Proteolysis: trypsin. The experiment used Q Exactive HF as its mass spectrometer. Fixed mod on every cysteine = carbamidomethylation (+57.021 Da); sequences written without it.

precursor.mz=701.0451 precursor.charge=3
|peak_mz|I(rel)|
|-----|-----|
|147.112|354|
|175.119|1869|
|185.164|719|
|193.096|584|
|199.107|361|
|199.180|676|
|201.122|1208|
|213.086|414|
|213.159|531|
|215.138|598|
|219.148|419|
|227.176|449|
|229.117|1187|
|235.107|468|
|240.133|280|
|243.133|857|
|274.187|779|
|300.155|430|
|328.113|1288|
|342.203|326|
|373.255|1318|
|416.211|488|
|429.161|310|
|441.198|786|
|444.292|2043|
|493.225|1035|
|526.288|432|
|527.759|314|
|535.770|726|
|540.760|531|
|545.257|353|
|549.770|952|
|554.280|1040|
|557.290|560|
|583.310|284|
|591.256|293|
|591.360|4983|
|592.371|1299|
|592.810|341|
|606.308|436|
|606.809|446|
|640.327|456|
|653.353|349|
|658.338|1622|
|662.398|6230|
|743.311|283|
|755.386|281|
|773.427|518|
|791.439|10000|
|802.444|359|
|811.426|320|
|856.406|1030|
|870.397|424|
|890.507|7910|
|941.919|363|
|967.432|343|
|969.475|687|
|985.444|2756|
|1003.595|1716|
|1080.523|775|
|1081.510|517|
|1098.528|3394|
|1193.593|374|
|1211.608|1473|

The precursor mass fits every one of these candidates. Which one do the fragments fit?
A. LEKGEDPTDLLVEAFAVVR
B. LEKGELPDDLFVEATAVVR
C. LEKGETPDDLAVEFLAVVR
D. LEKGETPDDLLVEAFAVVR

It's D: LEKGETPDDLLVEAFAVVR.

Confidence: 99%
Fragment annotation: 175.119 [y1], 185.164 [int. LV-CO], 199.107 [int. TP], 199.180 [int. LL-CO], 201.122 [int. DL-CO], 213.086 [int. PD], 213.159 [int. LV], 215.138 [a2], 227.176 [int. LL], 229.117 [int. DL], 243.133 [b2], 274.187 [y2], 300.155 [int. VEA], 328.113 [int. PDD], 342.203 [int. DLL], 373.255 [y3], 416.211 [int. KGET], 429.161 [int. TPDD], 441.198 [int. PDDL], 444.292 [y4], 493.225 [b9^2], 540.760 [b10-H2O^2], 549.770 [b10^2], 554.280 [int. PDDLL], 557.290 [b5], 591.360 [y5], 606.308 [b11^2], 606.809 [b11^2 iso1], 640.327 [b6-H2O], 653.353 [int. PDDLLV], 658.338 [b6], 662.398 [y6], 755.386 [b7], 773.427 [y7-H2O], 791.439 [y7], 890.507 [y8], 967.432 [b9-H2O], 985.444 [b9], 1003.595 [y9], 1080.523 [b10-H2O], 1081.510 [b10-NH3], 1098.528 [b10], 1193.593 [b11-H2O], 1211.608 [b11]